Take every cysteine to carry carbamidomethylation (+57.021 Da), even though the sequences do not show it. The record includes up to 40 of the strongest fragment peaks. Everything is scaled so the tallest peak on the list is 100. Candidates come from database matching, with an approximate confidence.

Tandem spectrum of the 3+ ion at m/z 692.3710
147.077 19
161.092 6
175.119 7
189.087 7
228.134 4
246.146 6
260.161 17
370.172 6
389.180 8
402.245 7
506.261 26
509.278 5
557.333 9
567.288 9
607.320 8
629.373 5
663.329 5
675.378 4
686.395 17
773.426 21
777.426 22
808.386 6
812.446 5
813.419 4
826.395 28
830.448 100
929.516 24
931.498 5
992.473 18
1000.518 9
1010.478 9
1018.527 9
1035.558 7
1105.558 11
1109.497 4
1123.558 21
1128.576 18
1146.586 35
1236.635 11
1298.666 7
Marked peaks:
161.092,a2
175.119,y1
189.087,b2
228.134,int. QV
370.172,int. PGSQ
402.245,y3
567.288,b6
629.373,y5
686.395,y6
773.426,y7
777.426,b8
813.419,y8-NH3
830.448,y8
929.516,y9
931.498,b10
1000.518,b11-H2O
1018.527,b11
1128.576,b12-H2O
1146.586,b12
Sequences that fit: {"TSGLAHPLPGSQVGSGNIQVR": "high"}
Elemental formula: C88H147N29O29
Error: -0.4 ppm
Matched intensity: 58%
Cleavages seen: 12 of 20
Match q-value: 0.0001
Neutral mass: 2074.091 Da
Residues whose order the peaks leave open: T1-S2, G3-H6, P7-L8, P9-G10, N17-I18, Q19-V20

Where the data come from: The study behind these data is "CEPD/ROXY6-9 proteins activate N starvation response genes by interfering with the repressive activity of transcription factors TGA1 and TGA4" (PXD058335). In terms of species, the sample is from Arabidopsis thaliana. Recorded for this sample: strain: Col-0; material: root; treatment: biotin 150 µM, 1 h; extract: streptavidin pull-down of biotinylated proteins. The sample was digested using trypsin. Run on Q Exactive HF. These are deconvoluted peaks, so an ion of higher charge, the precursor included, can appear at its 1+ m/z.